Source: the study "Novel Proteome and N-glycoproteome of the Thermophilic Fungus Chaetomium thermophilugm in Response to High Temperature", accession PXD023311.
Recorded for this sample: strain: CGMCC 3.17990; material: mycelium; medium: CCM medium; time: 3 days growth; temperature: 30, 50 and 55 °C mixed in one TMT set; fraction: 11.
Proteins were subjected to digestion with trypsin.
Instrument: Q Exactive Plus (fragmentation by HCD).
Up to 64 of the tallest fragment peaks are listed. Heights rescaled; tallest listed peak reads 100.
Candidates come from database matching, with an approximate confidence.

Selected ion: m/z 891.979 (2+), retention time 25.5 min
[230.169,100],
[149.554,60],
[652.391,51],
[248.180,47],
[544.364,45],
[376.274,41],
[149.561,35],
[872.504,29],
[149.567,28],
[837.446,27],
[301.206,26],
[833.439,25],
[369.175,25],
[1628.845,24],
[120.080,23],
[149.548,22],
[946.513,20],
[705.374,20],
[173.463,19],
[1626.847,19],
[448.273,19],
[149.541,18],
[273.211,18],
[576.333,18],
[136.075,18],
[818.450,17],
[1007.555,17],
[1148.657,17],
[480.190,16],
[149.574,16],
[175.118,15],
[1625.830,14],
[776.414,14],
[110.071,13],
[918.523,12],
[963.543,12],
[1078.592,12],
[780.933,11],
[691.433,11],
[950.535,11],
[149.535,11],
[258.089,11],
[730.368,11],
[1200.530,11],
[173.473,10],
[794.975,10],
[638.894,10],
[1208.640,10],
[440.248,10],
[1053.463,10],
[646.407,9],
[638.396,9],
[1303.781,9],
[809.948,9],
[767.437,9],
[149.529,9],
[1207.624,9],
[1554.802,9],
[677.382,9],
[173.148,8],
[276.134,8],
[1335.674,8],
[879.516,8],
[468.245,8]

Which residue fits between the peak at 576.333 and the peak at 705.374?
Measured gap 129.041 versus residue mass 129.043: a match to glutamate (E).

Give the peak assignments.
480.190 → y4
837.446 → y5 +K[TMT6plex]
950.535 → y6 +I
1007.555 → y7 +G
1078.592 → y8 +A
1207.624 → y9 +E
1335.674 → y10 +Q
301.206 → b1 +[TMT6plex]-A
448.273 → b2 +F
576.333 → b3 +Q
705.374 → b4 +E
776.414 → b5 +A
833.439 → b6 +G
946.513 → b7 +I
1303.781 → b8 +K[TMT6plex]
652.391 → b8 2+
780.933 → b10 2+ +PC[Carbamidomethyl]
273.211 → a1
677.382 → a4
918.523 → a7
120.080 → imm(F)
230.169 → intact tag

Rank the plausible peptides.
  [TMT6plex]-AFQEAGIK[TMT6plex]PC[Carbamidomethyl]GF | 99%

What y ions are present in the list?
y4, y5, y6, y7, y8, y9 and y10.